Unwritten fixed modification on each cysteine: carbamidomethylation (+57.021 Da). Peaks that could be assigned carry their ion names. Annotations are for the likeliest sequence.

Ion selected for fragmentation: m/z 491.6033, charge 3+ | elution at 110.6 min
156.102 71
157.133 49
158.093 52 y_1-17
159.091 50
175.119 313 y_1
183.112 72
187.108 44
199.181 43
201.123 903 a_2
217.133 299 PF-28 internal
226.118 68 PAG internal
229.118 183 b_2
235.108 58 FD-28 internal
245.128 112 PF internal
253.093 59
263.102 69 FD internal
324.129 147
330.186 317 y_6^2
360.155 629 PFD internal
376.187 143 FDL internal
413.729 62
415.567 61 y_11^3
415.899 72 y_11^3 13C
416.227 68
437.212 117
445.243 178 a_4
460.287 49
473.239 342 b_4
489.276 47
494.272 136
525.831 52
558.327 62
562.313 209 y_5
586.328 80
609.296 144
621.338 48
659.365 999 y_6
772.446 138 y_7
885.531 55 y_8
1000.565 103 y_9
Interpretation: DIPFDLLPAGMKR (confidence 99%)
Formula: C67H109N17O18S
Intensity explained: 79%
Bonds covered: 7 of 12
Protein: DNA (cytosine-5-)-methyltransferase (SPO1049, Q5LUK5)
Residues: 263-275
Species: Ruegeria pomeroyi
Observed mass: 1471.788 Da
Residues whose order the peaks leave open: D1-I2, P3-F4, A9-K12

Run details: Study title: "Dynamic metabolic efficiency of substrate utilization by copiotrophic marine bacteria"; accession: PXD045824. Species in the dataset: Alteromonas macleodii and Ruegeria pomeroyi DSS-3. enzyme=trypsin. What were the spectra measured on? Orbitrap Fusion.